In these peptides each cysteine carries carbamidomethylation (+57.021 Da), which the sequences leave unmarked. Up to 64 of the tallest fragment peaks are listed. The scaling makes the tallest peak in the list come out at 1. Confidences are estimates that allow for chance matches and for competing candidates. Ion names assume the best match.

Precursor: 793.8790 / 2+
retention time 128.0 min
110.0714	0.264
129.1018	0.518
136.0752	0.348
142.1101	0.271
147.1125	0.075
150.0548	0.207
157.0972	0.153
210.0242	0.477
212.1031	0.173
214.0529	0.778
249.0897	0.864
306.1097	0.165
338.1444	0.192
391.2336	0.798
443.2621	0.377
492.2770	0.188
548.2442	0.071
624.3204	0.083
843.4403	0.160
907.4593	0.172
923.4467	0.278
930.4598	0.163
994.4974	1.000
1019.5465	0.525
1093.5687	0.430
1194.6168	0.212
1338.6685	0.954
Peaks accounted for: 147.1125 (y1 +K) | 391.2336 (y3 +PF) | 492.2770 (y4 +T) | 907.4593 (y8) | 994.4974 (y9 +S) | 1093.5687 (y10 +V) | 1194.6168 (y11 +T) | 1338.6685 (y13 +GS) | 249.0897 (b2 +TM(+15.99)) | 306.1097 (b3 +G) | 129.1018 (y1-H2O)
Candidate: TM(+15.99)GSTVSACLATPFK
Confidence: 99%
Other candidates: none in contention
Modifications: oxidation on M2; Theoretical neutral mass: 1585.7480 Da; Error: -2.9 ppm; Bond coverage: 9 of 14; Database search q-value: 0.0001; Protein: 3-oxoacyl-[acyl-carrier-protein] synthase 1 (fabB, Q88FC3); Protein positions: 135-149; Species: Pseudomonas putida

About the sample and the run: Sample species: Pseudomonas putida KT2440. The digest was prepared with trypsin. The instrument was LTQ Orbitrap XL.